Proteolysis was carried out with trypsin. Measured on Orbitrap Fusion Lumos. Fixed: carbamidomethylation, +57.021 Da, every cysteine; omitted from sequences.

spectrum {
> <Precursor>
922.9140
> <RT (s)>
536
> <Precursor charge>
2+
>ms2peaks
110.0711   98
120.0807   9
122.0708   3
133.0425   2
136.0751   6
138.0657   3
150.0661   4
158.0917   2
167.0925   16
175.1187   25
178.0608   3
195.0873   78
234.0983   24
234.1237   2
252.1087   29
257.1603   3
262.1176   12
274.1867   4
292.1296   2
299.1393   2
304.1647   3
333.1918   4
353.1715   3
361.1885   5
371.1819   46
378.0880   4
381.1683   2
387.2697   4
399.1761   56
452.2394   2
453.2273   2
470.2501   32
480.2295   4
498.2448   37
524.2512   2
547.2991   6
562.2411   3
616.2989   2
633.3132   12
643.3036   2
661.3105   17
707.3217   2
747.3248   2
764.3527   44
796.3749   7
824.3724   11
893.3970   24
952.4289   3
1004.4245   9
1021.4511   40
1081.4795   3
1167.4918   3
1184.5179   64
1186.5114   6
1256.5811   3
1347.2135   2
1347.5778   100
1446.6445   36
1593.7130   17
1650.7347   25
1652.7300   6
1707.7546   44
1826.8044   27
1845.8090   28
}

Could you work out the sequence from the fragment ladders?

The precursor's neutral mass is 1843.813 Da, given m/z 922.9140 and charge 2+.

y series | from C-terminus | start H2O + H+ (19.018):
y1 175.1187: +156.1009 = R
y2 274.1867: +99.0680 = V
y3 387.2697: +113.0830 = L/I
y4 547.2991: +160.0294 = C(+57.02)
y6 764.3527: +217.0536 = a gap (could be C(+57.02) + G, in either order)
y7 893.3970: +129.0443 = E
y8 1021.4511: +128.0541 = Q
y9 1184.5179: +163.0668 = Y
y10 1347.5778: +163.0599 = Y
y11 1446.6445: +99.0667 = V
y12 1593.7130: +147.0685 = F
y13 1650.7347: +57.0217 = G
y14 1707.7546: +57.0199 = G
Delta (MH+ - last y): 137.07 = H

b ladder, read from the N-terminal end, beginning with a proton (1.007):
b2 195.0873: +194.0800 = a gap (could be G + H, in either order)
b3 252.1087: +57.0214 = G
b4 399.1761: +147.0674 = F
b5 498.2448: +99.0687 = V
b6 661.3105: +163.0657 = Y
b7 824.3724: +163.0619 = Y
b8 952.4289: +128.0565 = Q
b9 1081.4795: +129.0506 = E

These singly charged ions give only part of the sequence: HGGFVYYQE<gap 217.0536>CLVR. Read L as L or I.

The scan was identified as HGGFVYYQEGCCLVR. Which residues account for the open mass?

217.0536 Da is GC[Carbamidomethyl], whose residues add up to 217.052.
The whole peptide comes to 1843.813 Da, against 1843.813 measured.

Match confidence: 0.99
Fragment annotation: y10 (1347.58), imm. H (110.07), b2 (195.09), y9 (1184.52), b4 (399.18), a4 (371.18), y6 (764.35), y14 (1707.75), y8 (1021.45), b5 (498.24), y11 (1446.64), a5 (470.25), b3 (252.11), y1 (175.12), y13 (1650.73), y7 (893.40), b3-H2O (234.10), b6 (661.31), y12 (1593.71), a2 (167.09), internal GGF (262.12), a6 (633.31), b7 (824.37), y8-NH3 (1004.42), imm. F (120.08), a7 (796.37), y4 (547.30), imm. Y (136.08), internal GGFV (361.19), y3 (387.27), b5-H2O (480.23), y2 (274.19), internal GCC (378.09), internal GFV (304.16), b8 (952.43), b9 (1081.48), y2-NH3 (257.16), y9-NH3 (1167.49), imm. C(cam) (133.04), y1-NH3 (158.09), b4-H2O (381.17), b6-H2O (643.30), internal YQ (292.13), y6-NH3 (747.32)